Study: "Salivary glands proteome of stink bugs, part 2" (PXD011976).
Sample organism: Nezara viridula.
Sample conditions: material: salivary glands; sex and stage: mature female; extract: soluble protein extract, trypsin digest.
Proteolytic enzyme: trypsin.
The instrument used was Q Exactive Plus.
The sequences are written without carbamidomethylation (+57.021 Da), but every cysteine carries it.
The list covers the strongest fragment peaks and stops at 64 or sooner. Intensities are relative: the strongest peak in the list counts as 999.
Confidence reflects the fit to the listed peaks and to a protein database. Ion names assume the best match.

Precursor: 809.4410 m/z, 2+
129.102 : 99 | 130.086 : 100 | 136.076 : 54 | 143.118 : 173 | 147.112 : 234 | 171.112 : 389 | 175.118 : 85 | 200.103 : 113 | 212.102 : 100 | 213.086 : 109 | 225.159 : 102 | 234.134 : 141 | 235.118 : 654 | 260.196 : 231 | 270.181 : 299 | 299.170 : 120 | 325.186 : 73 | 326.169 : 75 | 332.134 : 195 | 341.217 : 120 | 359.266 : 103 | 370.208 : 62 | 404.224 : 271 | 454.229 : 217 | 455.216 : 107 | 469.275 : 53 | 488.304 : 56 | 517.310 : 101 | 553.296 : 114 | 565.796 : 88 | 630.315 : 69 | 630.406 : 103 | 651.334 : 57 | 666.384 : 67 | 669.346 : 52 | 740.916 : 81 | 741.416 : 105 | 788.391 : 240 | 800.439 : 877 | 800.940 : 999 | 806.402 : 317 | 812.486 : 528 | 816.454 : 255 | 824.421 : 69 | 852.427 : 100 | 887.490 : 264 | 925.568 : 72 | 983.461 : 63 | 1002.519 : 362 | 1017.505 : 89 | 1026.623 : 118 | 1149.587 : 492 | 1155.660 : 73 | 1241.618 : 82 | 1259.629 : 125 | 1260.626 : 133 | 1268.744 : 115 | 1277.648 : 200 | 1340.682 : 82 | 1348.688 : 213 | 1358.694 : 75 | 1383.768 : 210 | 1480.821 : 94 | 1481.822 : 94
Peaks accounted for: 129.102: y1-H2O, 130.086: y1-NH3, 147.112: y1, 212.102: int PN, 213.086: int PD, 235.118: b2, 260.196: y2, 325.186: int IPN, 326.169: int PDL, 332.134: b3-H2O, 359.266: y3, 454.229: int PNLE, 455.216: int PDLE, 488.304: y4, 553.296: int PNLEV, 565.796: b10++, 630.315: b11++, 666.384: int PNLEVI, 669.346: int PDLETI, 740.916: y13++, 741.416: y13++ iso1, 788.391: b7-H2O, 800.439: precursor-H2O++, 800.940: precursor-H2O++ iso1, 806.402: b7, 812.486: y7, 925.568: y8, 1017.505: b9, 1026.623: y9, 1155.660: y10, 1241.618: b11-H2O, 1259.629: b11, 1260.626: b11 iso1, 1268.744: y11, 1340.682: b12-H2O, 1358.694: b12, 1383.768: y12, 1480.821: y13, 1481.822: y13 iso1
Sequences that fit:
- HPDLETIPNLEVIK (prob. 90%)
Modifications: none
Formula: C73H120N18O23
Monoisotopic mass: 1616.8774 Da
Share of listed intensity explained: 63%
Cleavages seen: 12 of 13
Species: Nezara viridula
Precursor neutral mass: 1616.867 Da